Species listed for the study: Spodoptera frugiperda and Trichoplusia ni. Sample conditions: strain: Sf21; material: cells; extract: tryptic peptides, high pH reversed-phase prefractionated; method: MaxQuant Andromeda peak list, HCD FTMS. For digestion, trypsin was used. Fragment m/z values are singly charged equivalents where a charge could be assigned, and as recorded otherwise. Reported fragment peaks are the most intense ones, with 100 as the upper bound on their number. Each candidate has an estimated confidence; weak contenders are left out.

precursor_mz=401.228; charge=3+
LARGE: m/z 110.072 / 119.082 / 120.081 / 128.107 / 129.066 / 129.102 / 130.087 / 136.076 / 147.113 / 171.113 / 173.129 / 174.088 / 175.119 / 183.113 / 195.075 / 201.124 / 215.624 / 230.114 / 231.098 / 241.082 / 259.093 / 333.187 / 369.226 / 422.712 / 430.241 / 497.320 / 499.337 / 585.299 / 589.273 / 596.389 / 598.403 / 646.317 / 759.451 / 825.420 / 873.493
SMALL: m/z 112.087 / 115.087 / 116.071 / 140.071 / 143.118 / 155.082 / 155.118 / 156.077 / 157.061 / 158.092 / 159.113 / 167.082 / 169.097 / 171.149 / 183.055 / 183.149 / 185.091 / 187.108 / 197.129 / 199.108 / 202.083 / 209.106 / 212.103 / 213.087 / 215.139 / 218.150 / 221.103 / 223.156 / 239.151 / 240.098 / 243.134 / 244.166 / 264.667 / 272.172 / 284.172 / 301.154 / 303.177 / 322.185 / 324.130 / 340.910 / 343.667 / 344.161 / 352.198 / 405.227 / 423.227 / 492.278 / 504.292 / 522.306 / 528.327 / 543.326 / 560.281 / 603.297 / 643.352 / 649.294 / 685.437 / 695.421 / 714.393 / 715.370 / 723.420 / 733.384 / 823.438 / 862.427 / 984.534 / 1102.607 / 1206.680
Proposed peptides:
  VTQNYVKPPR (confidence 0.99)
Monoisotopic mass: 1200.6615 Da; Share of listed intensity explained: 24%; Bonds covered: 9 of 9; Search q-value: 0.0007
Explained peaks: y1 +R (175.119), y2 +P (272.172), y3 +P (369.226), y4 +K (497.320), y5 +V (596.389), y6 +Y (759.451), y7 +N (873.493), y9 +TQ (1102.607), b2 +VT (201.124), y1-NH3 (158.092), y3-NH3 (352.198), y8-NH3 (984.534), b2-H2O (183.113), a2 (173.129), imm R-NH3 (112.087), imm Y (136.076)